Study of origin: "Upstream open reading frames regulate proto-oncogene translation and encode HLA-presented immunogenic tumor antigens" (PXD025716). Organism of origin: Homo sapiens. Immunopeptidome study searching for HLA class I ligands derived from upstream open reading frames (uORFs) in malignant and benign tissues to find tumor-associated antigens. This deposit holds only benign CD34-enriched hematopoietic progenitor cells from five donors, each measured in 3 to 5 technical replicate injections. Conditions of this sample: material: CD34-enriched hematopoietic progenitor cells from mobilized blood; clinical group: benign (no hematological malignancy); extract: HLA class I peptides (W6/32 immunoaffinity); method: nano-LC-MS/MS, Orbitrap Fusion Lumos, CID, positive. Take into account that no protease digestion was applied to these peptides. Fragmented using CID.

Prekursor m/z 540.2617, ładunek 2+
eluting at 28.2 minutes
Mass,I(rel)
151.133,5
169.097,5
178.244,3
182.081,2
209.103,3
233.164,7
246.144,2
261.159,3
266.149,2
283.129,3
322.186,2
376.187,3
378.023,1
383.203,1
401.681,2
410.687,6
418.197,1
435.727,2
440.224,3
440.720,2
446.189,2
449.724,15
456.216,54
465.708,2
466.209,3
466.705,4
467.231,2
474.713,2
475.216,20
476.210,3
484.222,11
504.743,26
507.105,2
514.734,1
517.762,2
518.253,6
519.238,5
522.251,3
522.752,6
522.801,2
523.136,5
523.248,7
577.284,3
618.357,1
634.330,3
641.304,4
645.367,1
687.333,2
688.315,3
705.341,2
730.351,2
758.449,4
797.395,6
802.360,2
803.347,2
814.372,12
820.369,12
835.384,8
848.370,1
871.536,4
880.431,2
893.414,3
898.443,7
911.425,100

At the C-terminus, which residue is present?
Y = tyrosine.

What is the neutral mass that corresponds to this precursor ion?
Subtract 1.00728 from the m/z and multiply the result by 2: 1078.509 Da.

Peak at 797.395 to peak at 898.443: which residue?
The step is 101.048; threonine (T) has residue mass 101.048 and matches it.

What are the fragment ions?
182.081: y1 +Y, 283.129: y2 +T, 446.189: y3 +Y, 814.372: y6 +PRD, 911.425: y7 +P, 456.216: y7^2+, 504.743: y8^2+ +P, 169.097: b2 +AP, 266.149: b3 +P, 634.330: b6 +PRD, 797.395: b7 +Y, 898.443: b8 +T, 449.724: b8^2+, 893.414: y7-H2O, 880.431: b8-H2O, 440.720: b8-H2O^2+, 730.351: int(PPRDYT)

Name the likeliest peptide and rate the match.
APPPRDYTY (prob. 0.99)
Further peaks fit a co-eluting peptide: FLDQHGHNL, charge 2, m/z 540.76; its peaks: 246.144: y2, 261.159: b2, 376.187: b3, 383.203: y3, 440.224: y4, 577.284: y5, 641.304: b5, 705.341: y6, 820.369: y7, 835.384: b7